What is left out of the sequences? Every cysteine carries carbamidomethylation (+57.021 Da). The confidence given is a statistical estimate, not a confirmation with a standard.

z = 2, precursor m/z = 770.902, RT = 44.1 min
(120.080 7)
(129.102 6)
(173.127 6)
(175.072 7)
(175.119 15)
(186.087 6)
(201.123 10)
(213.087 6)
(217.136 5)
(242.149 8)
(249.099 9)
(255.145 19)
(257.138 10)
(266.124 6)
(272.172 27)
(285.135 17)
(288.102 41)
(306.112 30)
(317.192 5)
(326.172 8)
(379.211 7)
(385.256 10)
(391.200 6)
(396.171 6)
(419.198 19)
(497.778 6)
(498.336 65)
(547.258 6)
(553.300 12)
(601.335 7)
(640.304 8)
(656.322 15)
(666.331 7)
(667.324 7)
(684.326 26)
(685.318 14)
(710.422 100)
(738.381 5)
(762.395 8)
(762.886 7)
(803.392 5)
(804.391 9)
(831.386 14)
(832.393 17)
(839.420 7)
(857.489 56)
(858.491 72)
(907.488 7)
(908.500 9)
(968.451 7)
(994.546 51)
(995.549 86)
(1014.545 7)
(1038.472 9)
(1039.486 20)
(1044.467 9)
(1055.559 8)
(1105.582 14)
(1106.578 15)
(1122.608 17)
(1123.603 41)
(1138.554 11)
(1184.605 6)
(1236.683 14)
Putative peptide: SSMLQHFPDILPR, probability 0.99
Modifications: none
Calculated mass: 1539.7868 Da
Share of listed intensity explained: 55%
Bond coverage: 10 of 12
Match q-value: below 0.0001
Organism: Mus musculus
Stretches of unproven order: P8-D9
Matched peaks: 175.119: y_1 +R, 272.172: y_2 +P, 385.256: y_3 +L, 498.336: y_4 +I, 710.422: y_6 +PD, 857.489: y_7 +F, 994.546: y_8 +H, 497.778: y_8^2+, 1122.608: y_9 +Q, 175.072: b_2 +SS, 306.112: b_3 +M, 419.198: b_4 +L, 547.258: b_5 +Q, 831.386: b_7 +HF, 255.145: y_2-17, 1105.582: y_9-17, 553.300: y_9-17^2+, 288.102: b_3-18, 391.200: a_4, 803.392: a_7, 762.395: prec-17^2+, 213.087: int PD, 242.149: int LQ, 257.138: int HF-28, 266.124: int QH, 285.135: int HF, 326.172: int PDI, 379.211: int LQH, 120.080: F immonium, 1106.578: y_9-17 13C
Further peaks fit a co-eluting peptide: LDNCHSTPLHVAEYMLDAAR [z=3] - 317.192: y_3, 968.451: y_8, 1038.472: b_9, 1039.486: y_9, 1138.554: y_10

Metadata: The analysed material came from Mus musculus. The sample: material: liver; extract: carbamyl-lysine peptide immunoenrichment. Digestion was done with trypsin. The measurements used Orbitrap Fusion Lumos as the mass spectrometer and HCD for fragmentation.